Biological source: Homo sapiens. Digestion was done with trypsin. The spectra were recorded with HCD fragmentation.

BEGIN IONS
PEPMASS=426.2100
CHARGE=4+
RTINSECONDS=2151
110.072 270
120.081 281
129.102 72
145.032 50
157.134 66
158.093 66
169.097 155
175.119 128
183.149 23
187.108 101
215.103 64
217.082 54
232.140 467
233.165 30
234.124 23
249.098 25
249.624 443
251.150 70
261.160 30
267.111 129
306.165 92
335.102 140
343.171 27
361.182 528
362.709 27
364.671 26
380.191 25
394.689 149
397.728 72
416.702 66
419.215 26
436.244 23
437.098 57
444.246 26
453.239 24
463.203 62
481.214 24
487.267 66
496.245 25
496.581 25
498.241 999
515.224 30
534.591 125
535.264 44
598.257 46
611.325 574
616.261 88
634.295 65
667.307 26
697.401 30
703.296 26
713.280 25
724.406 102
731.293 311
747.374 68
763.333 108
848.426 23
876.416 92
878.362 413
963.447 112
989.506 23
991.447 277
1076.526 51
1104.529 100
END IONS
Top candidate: VDEN(+0.98)RSEFLLHEGR [0.99]
Mods: deamidation on N4
Molecular formula: C72H112N22O26
Calculated mass: 1700.8118 Da
Protein match: AT-rich interactive domain-containing protein 1B (ARID1B, Q8NFD5)
Taxon: Homo sapiens
Residues the ladder does not order: V1-D2, E3-E7
Interpreted peaks:
110.072  immonium H
120.081  immonium F
158.093  y1-NH3
175.119  y1
187.108  a2
215.103  b2
217.082  int SE
232.140  y2
233.165  int FL-CO
249.098  int HE-H2O
249.624  y4(2+)
251.150  int LH
261.160  int FL
267.111  int HE
306.165  y5(2+)
343.171  y3-H2O
361.182  y3
362.709  y6(2+)
380.191  int LHE
436.244  y7(2+)
481.214  y4-NH3
496.581  y12(3+)
498.241  y4
611.325  y5
724.406  y6